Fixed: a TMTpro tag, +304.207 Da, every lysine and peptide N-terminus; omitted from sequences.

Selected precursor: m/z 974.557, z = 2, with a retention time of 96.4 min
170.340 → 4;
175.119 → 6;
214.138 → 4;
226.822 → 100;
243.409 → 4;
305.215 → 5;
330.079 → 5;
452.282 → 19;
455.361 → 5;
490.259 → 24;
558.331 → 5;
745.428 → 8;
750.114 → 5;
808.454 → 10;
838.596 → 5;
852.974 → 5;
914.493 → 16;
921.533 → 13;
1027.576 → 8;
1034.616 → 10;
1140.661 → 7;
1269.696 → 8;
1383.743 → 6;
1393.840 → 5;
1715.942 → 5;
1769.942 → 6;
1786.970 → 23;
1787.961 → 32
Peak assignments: y1 +R = 175.119, y4 +SLD = 490.259, y8 = 914.493, y9 +L = 1027.576, y10 +L = 1140.661, y11 +E = 1269.696, y12 +N = 1383.743, b1 +F = 452.282, b4 +INE = 808.454, b5 +L = 921.533, b6 +L = 1034.616, cleaved tag = 305.215
Potential peptides:
- FINELLPVIDSLDR (99%)
Mods: only the fixed ones; Molecular formula: C83[13C]7H147N19[15N]2O26; Share of listed intensity explained: 37%; Bond coverage: 8 of 13

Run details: Digestion: trypsin. Spectrometer: Orbitrap Fusion Lumos.